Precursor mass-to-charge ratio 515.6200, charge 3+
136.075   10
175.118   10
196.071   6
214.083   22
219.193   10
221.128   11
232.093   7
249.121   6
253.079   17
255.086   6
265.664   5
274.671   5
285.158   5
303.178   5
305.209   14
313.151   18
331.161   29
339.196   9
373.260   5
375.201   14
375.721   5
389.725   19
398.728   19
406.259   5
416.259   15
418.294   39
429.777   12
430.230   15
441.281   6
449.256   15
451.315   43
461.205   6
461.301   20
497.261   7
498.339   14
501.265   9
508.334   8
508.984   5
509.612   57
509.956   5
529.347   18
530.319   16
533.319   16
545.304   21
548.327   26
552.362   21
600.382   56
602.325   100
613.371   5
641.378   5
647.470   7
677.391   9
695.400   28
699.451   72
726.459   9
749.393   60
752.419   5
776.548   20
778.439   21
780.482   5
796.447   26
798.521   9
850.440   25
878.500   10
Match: [+304.2054]-GVSFTFGGDVVR
Confidence in the match: 0.99
Could also be: none in contention
Mods: an iTRAQ 8-plex tag on the N-terminus; Chemical formula: C63[13C]7H109N18[15N]O20; Precursor mass error: +5.2 ppm; Intensity explained: 39%; Bonds covered: 8 of 11; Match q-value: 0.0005; Protein: protein-serine/threonine phosphatase (PTTT1_LOCUS48254, A0A8J9SEI8); Position in protein: 8-19; Taxon: Phaeodactylum tricornutum; Order not fixed by the main ion series: G1-V2, G8-D9
Matched peaks:
ion	m/z
y1	175.118
y3	373.260
y7(2+)	375.201
b2	461.301
prec-18(3+)	509.612
b3-18	530.319
y5	545.304
b3	548.327
y6	602.325
b4-18	677.391
b4	695.400
y7	749.393
b5-18	778.439
b5	796.447
y8	850.440

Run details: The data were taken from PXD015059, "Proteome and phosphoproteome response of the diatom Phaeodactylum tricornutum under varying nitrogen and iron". Material from Phaeodactylum tricornutum was analysed. Recorded for this sample: material: cells. The protein sample was treated with trypsin for digestion. Instrument: LTQ Orbitrap Velos.